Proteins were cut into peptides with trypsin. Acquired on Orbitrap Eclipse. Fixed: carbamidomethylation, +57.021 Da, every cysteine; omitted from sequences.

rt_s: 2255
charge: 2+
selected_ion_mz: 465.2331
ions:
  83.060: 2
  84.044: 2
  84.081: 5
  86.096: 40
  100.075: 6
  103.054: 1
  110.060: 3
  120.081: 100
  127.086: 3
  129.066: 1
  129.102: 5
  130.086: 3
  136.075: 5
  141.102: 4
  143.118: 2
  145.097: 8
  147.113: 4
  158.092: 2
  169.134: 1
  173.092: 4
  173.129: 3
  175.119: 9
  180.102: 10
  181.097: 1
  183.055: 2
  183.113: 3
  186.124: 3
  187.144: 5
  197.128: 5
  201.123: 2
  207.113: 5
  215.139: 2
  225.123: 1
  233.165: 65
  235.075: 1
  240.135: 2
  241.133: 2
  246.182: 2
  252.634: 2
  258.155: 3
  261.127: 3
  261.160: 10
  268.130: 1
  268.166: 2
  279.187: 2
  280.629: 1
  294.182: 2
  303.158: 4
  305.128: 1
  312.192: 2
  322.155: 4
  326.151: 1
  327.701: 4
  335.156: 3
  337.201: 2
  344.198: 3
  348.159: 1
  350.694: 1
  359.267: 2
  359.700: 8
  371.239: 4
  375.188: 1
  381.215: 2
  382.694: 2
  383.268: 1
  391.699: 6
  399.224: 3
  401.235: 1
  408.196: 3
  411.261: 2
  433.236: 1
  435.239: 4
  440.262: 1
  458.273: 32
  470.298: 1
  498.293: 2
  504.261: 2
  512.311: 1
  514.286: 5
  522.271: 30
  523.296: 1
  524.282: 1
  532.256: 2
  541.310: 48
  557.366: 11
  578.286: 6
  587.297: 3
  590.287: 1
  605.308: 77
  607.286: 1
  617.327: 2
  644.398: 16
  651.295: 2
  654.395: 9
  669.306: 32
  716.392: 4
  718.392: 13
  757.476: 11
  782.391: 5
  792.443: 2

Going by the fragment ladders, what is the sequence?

The neutral mass is 928.452 Da for the 2+ precursor at m/z 465.2331.

We read the y series from the C-terminus, starting from water plus a proton (19.018):
y1 175.119: +156.101 = R
y2 322.155: +147.036 = M(+15.99)
y3 435.239: +113.084 = L/I
y4 522.271: +87.032 = S
y5 669.306: +147.035 = M(+15.99)
y6 782.391: +113.085 = L/I
The whole peptide (MH+) lies 147.07 above the last y ion, matching F

Series: b; read from: N-terminus; start: a proton (1.007):
b2 261.160: +260.153 = a gap that fits F + L/I (order open)
b3 408.196: +147.036 = M(+15.99)

The peptide FLM[Oxidation]SLM[Oxidation]R is the match, with a theoretical mass of 928.451 Da. These steps cannot tell L from I.

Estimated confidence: almost certain, 99%
Matched peaks:
86.096,L/I immonium
120.081,F immonium
158.092,y1-NH3
173.129,int. SL-CO
175.119,y1
183.113,int. SL-H2O
201.123,int. SL
233.165,a2
235.075,int. M[Oxidation]S
252.634,y4-H2O++
258.155,y2-CH4SO
261.127,int. LM[Oxidation]
261.160,b2
303.158,y5-CH4SO++
305.128,y2-NH3
322.155,y2
326.151,y5-H2O++
335.156,y5++
344.198,b3-CH4SO
348.159,int. LM[Oxidation]S
359.700,y6-CH4SO++
371.239,y3-CH4SO
382.694,y6-H2O++
391.699,y6++
408.196,b3
433.236,precursor-CH4SO++
435.239,y3
458.273,y4-CH4SO
504.261,y4-H2O
522.271,y4
605.308,y5-CH4SO
651.295,y5-H2O
669.306,y5
718.392,y6-CH4SO
782.391,y6